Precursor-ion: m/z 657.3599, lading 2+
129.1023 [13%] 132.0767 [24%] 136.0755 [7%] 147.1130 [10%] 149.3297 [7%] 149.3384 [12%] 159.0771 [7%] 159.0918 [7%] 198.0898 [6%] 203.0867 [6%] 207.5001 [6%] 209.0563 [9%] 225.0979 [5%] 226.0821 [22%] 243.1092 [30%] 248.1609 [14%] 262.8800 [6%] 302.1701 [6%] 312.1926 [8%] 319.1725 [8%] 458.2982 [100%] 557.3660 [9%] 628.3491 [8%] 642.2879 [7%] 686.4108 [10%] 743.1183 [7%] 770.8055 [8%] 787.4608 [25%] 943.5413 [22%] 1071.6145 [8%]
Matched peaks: y1-H2O = 129.10 | y1 = 147.11 | b2-H2O = 225.10 | b2-NH3 = 226.08 | b2 = 243.11 | y2 = 248.16 | int(PLT) = 312.19 | y4 = 458.30 | y5 = 557.37 | y6 = 686.41 | y7 = 787.46 | y9 = 943.54 | y10 = 1071.61
Interpretation: NQQGVTEVPLTK, 99%
Chemical formula: C56H96N16O20
Monoisotopic mass: 1312.6987 Da
Precursor error: +5.0 ppm
Intensity explained: 66%
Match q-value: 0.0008
Observed mass: 1312.705 Da
Stretches of unproven order: N1-Q2, G4-V5, P9-L10

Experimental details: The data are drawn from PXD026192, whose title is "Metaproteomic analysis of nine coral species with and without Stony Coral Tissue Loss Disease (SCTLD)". The sample: organism: Pseudodiploria strigosa; material: coral nubbin (tissue with skeleton). Digested with trypsin. Data were collected on Orbitrap Fusion Lumos.